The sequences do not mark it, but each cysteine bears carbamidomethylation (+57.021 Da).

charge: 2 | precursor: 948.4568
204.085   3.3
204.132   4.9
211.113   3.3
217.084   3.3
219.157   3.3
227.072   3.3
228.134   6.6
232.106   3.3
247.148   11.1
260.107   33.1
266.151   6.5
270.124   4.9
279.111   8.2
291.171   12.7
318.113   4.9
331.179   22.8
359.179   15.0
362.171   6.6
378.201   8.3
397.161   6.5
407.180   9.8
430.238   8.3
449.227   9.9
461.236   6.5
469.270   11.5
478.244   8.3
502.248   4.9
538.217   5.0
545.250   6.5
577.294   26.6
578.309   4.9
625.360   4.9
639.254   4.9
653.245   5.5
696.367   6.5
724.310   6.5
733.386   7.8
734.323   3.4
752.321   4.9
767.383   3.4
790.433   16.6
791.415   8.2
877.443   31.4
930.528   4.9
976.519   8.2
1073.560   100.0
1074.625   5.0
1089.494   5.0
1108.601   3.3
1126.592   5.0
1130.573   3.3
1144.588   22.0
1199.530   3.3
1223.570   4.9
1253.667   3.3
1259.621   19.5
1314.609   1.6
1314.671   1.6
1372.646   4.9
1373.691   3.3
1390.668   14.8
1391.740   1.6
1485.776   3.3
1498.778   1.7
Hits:
1. MGAVFMDAPVSGGVGAASSGK - very strong
Modified residues: none; Formula: C80H130N22O27S2; Theoretical neutral mass: 1894.8917 Da; Explained intensity: 61%; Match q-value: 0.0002; Order not shown by the fragments: M1-A3, S11-G12, G13-V14, G15-A16, G20-K21
Fragment assignments:
- y13, 1073.560
- b3, 260.107
- y11, 877.443
- y7, 577.294
- a4, 331.179
- y14, 1144.588
- y15, 1259.621
- b4, 359.179
- y16, 1390.668
- y3, 291.171
- y5, 449.227
- y4, 378.201
- y12, 976.519
- y9, 733.386
- internal GAV, 228.134
- y14-H2O, 1126.592
- y2, 204.132
- internal MDA, 318.113
- b7, 752.321
- y16-H2O, 1372.646

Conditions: Sample species: Oncorhynchus mykiss. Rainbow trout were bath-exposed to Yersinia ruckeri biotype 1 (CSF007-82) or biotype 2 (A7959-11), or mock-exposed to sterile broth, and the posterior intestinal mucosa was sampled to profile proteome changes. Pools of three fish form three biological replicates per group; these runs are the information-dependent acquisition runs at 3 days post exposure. Posterior intestinal mucosa scraped, pooled from 3 fish, lysed in urea/thiourea/CHAPS buffer, FASP digestion with trypsin/Lys-C, iRT peptides spiked; microflow C18 LC on TripleTOF 5600+, information-dependent acquisition (Top-40) for library, SWATH for quantification. Protease for the digest: trypsin. The instrument used was TripleTOF 5600.